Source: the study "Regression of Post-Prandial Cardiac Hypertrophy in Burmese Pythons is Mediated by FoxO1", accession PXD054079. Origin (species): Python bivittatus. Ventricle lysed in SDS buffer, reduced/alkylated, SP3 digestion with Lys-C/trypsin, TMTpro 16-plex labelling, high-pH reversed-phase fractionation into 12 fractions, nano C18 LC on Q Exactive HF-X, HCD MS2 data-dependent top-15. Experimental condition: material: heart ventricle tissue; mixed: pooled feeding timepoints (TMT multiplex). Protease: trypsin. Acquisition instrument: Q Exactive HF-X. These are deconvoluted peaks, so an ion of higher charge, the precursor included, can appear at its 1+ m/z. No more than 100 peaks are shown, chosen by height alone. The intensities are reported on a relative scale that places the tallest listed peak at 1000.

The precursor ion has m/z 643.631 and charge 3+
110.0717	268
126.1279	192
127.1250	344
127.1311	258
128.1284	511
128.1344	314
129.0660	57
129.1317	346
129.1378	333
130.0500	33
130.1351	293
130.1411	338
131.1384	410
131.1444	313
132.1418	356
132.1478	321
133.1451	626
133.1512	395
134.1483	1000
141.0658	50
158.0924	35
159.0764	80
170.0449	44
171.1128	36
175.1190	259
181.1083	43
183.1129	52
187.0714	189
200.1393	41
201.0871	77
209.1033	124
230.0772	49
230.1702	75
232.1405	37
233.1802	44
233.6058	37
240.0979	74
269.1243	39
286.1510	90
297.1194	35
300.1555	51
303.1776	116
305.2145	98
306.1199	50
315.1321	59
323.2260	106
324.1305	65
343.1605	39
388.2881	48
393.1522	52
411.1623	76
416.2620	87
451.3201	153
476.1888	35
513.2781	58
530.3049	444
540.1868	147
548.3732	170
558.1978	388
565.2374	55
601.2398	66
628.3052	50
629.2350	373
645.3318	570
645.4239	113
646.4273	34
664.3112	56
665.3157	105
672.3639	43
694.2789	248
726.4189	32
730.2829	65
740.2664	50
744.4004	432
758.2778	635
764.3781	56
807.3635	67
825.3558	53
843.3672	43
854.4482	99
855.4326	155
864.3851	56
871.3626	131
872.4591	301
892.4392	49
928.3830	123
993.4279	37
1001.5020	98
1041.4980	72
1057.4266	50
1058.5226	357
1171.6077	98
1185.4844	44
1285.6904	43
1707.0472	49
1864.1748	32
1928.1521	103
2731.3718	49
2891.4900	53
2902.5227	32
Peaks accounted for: 134.1483 = reporter, 758.2778 = b7, 133.1451 = reporter, 645.3318 = y5, 128.1284 = reporter, 530.3049 = y4, 744.4004 = y6, 131.1384 = reporter, 133.1512 = reporter, 558.1978 = b5, 629.2350 = b6, 1058.5226 = y9, 132.1418 = reporter, 129.1317 = reporter, 127.1250 = reporter, 130.1411 = reporter, 129.1378 = reporter, 132.1478 = reporter, 128.1344 = reporter, 131.1444 = reporter, 872.4591 = y7, 130.1351 = reporter, 110.0717 = imm. H, 175.1190 = y1, 127.1311 = reporter, 694.2789 = b7-CH4SO, 126.1279 = reporter, 187.0714 = int AD, 855.4326 = y7-NH3, 540.1868 = b5-H2O, 871.3626 = b8, 209.1033 = b2, 928.3830 = b9, 303.1776 = y2, 854.4482 = y7-H2O, 1001.5020 = y8, 1171.6077 = y10, 286.1510 = y2-NH3, 416.2620 = y3, 159.0764 = int AD-CO, 201.0871 = int AE, 411.1623 = b4, 1041.4980 = y9-NH3, 807.3635 = b8-CH4SO, 601.2398 = a6, 730.2829 = a7, 324.1305 = b3, 315.1321 = int GEQ, 513.2781 = y4-NH3, 864.3851 = b9-CH4SO, 565.2374 = b6-CH4SO, 393.1522 = b4-H2O, 300.1555 = int ELG, 628.3052 = y5-NH3, 740.2664 = b7-H2O, 306.1199 = b3-H2O, 1057.4266 = b10, 230.0772 = int DN, 1185.4844 = b11, 843.3672 = a8, 181.1083 = a2, 343.1605 = int QVD, 993.4279 = b10-CH4SO, 171.1128 = int LG, 158.0924 = y1-NH3, 297.1194 = int GEQ-H2O
Proposed sequence: HADSM(+15.99)AELGEQVDNLQR
ID confidence: 0.99
Modified residues: oxidation on M5 | Theoretical neutral mass: 1927.8694 Da | Backbone bonds with an ion: 15 of 16 | Protein's organism: Python bivittatus | Precursor neutral mass: 1927.871 Da | Residues whose order the peaks leave open: H1-A2